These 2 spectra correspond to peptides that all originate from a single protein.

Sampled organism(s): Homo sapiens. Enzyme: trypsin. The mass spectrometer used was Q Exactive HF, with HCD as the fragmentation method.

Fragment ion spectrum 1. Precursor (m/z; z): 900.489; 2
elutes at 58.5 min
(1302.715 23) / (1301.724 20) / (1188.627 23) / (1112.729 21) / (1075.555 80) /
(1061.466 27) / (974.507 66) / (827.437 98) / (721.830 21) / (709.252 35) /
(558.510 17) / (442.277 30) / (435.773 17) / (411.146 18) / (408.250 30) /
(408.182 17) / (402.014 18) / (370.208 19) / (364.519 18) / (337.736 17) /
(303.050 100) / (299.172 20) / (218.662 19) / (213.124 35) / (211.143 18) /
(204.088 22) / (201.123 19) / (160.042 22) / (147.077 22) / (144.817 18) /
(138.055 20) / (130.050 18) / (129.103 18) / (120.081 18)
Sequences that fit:
1) GIQAELLTFPNSSPGLR [almost certain]
Peak identities:
(1302.715 23) n/a / (1301.724 20) y12 / (1188.627 23) y11 / (1112.729 21) n/a / (1075.555 80) y10 /
(1061.466 27) n/a / (974.507 66) y9 / (827.437 98) y8 / (721.830 21) n/a / (709.252 35) n/a /
(558.510 17) n/a / (442.277 30) y4 / (435.773 17) n/a / (411.146 18) n/a / (408.250 30) n/a /
(408.182 17) n/a / (402.014 18) n/a / (370.208 19) b4 / (364.519 18) n/a / (337.736 17) n/a /
(303.050 100) n/a / (299.172 20) b3 / (218.662 19) n/a / (213.124 35) n/a / (211.143 18) n/a /
(204.088 22) n/a / (201.123 19) n/a / (160.042 22) n/a / (147.077 22) n/a / (144.817 18) n/a /
(138.055 20) n/a / (130.050 18) n/a / (129.103 18) n/a / (120.081 18) immonium F

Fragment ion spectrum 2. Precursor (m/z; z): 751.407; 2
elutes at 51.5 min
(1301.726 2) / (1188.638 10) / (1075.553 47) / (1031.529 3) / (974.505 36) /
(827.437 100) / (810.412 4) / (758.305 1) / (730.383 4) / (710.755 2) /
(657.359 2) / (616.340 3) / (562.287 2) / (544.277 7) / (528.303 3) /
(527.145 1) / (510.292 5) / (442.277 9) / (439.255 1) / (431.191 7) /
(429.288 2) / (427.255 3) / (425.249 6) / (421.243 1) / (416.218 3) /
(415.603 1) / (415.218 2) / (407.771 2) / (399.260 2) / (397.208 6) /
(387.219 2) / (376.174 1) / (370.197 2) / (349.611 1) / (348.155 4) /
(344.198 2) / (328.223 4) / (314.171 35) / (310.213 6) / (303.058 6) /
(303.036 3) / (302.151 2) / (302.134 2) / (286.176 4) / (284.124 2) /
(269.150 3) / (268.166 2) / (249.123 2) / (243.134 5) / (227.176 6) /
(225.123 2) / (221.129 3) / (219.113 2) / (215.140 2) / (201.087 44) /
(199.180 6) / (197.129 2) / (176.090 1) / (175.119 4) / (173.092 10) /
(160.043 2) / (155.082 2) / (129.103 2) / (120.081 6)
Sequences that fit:
1) AELLTFPNSSPGLR [almost certain]
Peak identities:
(1301.726 2) y12 / (1188.638 10) y11 / (1075.553 47) y10 / (1031.529 3) n/a / (974.505 36) y9 /
(827.437 100) y8 / (810.412 4) y8-17 / (758.305 1) n/a / (730.383 4) y7 / (710.755 2) n/a /
(657.359 2) b6-18 / (616.340 3) y6 / (562.287 2) n/a / (544.277 7) n/a / (528.303 3) b5 /
(527.145 1) n/a / (510.292 5) b5-18 / (442.277 9) y4 / (439.255 1) n/a / (431.191 7) n/a /
(429.288 2) n/a / (427.255 3) b4 / (425.249 6) y4-17 / (421.243 1) n/a / (416.218 3) n/a /
(415.603 1) n/a / (415.218 2) n/a / (407.771 2) n/a / (399.260 2) a4 / (397.208 6) n/a /
(387.219 2) n/a / (376.174 1) n/a / (370.197 2) n/a / (349.611 1) n/a / (348.155 4) n/a /
(344.198 2) n/a / (328.223 4) internal LLT / (314.171 35) b3 / (310.213 6) internal LLT-18 / (303.058 6) n/a /
(303.036 3) n/a / (302.151 2) n/a / (302.134 2) n/a / (286.176 4) a3 / (284.124 2) n/a /
(269.150 3) n/a / (268.166 2) internal PGL / (249.123 2) internal TF / (243.134 5) internal EL / (227.176 6) internal LL /
(225.123 2) internal EL-18 / (221.129 3) internal TF-28 / (219.113 2) n/a / (215.140 2) internal LT / (201.087 44) b2 /
(199.180 6) internal LL-28 / (197.129 2) internal LT-18 / (176.090 1) n/a / (175.119 4) y1 / (173.092 10) a2 /
(160.043 2) n/a / (155.082 2) internal PG / (129.103 2) n/a / (120.081 6) immonium F

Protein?
Cadherin-1 (CDH1, P12830).

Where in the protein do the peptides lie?
GIQAELLTFPNSSPGLR (134-150), AELLTFPNSSPGLR (137-150).

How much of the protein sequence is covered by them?
In residues: 17 of 882, or 2%.